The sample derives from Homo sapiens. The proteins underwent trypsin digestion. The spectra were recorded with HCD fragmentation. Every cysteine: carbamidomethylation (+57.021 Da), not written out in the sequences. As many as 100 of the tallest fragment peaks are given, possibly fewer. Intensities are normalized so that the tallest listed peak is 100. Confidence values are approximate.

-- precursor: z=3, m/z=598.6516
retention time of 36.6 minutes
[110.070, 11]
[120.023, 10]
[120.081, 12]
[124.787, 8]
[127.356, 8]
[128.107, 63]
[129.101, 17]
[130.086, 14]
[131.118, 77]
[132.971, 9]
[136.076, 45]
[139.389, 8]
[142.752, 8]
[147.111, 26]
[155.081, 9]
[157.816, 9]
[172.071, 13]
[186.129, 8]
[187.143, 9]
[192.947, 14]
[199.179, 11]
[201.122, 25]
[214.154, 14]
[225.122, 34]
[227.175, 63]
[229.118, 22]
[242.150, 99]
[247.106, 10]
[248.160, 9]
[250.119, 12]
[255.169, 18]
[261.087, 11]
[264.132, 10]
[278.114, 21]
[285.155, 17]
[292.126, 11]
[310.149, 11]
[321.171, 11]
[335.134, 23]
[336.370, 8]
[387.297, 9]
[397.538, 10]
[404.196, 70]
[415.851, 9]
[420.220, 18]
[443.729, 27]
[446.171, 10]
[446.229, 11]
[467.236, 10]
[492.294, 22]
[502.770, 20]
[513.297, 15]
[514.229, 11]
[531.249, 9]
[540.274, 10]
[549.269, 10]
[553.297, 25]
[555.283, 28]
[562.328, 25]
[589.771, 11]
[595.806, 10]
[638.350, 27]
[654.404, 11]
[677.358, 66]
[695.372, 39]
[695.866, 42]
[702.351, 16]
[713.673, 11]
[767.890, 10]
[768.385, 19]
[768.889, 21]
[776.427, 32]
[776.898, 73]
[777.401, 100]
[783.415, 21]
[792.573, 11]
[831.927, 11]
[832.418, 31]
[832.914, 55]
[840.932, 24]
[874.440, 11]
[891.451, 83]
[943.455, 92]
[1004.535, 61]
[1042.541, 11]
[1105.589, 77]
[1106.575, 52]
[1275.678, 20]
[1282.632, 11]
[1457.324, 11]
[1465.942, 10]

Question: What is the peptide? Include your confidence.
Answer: IQYNGLTLDVDGRTTK
Estimated probability: 0.99

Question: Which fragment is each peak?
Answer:
129.10 y1-H2O+
130.09 y1-NH3+
136.08 Y immonium
147.11 y1+
172.07 internal NG
201.12 internal LD-CO
214.15 a2+
225.12 b2-NH3+
229.12 internal LD
242.15 b2+
248.16 y2+
250.12 internal YN-CO
278.11 internal YN
285.16 internal NGL
335.13 internal YNG
446.23 y8++
502.77 y9++
553.30 y10++
562.33 y5+
638.35 y12++
677.36 y6+
695.37 y13++
767.89 y14-H2O++
768.39 y14-NH3++
768.89 y14-NH3++ 13C
776.43 y7+
776.90 y14++
777.40 y14++ 13C
831.93 y15-H2O++
832.42 y15-NH3++
832.91 y15-NH3++ 13C
840.93 y15++
874.44 y8-NH3+
891.45 y8+
1004.54 y9+
1105.59 y10+
1275.68 y12+

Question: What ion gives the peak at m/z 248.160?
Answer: Ion: y2+. m/z: 248.160. Corresponds to the last 2 residues (TK), charge 1+.

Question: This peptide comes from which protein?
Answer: Receptor-type tyrosine-protein phosphatase S (PTPRS, Q13332), residues 1068 to 1083.

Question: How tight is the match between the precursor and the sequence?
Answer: Calculation gives m/z 598.6513, hence an error of +0.6 ppm.